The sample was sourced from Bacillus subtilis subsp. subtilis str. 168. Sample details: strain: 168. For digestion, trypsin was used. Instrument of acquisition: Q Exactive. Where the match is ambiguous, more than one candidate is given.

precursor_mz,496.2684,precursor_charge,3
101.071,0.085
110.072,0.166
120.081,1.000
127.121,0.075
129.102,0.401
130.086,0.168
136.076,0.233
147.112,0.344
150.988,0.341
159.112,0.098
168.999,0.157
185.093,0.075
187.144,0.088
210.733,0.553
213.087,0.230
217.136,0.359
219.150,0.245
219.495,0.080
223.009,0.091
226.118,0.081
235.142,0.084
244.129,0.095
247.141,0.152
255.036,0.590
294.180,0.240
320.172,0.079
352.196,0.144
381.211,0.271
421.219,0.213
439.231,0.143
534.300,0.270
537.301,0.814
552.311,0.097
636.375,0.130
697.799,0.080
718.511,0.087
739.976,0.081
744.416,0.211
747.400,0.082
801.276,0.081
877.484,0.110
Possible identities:
1) TIHSIPDSVGVSFK	99%
Chemical formula: C67H107N17O21; Calculated monoisotopic mass: 1485.7827 Da; Explained intensity: 56%; Backbone bonds with an ion: 8 of 13; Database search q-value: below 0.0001; From protein: Ribonuclease J2 (rnjB, O31760); Position in protein: 140-153; Species: Bacillus subtilis
Peak identities: 110.072 (immonium H) | 120.081 (immonium F) | 129.102 (y1-H2O) | 130.086 (y1-NH3) | 147.112 (y1) | 185.093 (int. PD-CO) | 187.144 (a2) | 213.087 (int. PD) | 226.118 (int. SVG-H2O) | 244.129 (int. SVG) | 294.180 (y2) | 352.196 (b3) | 381.211 (y3) | 421.219 (b4-H2O) | 439.231 (b4) | 534.300 (b5-H2O) | 537.301 (y5) | 552.311 (b5) | 636.375 (y6)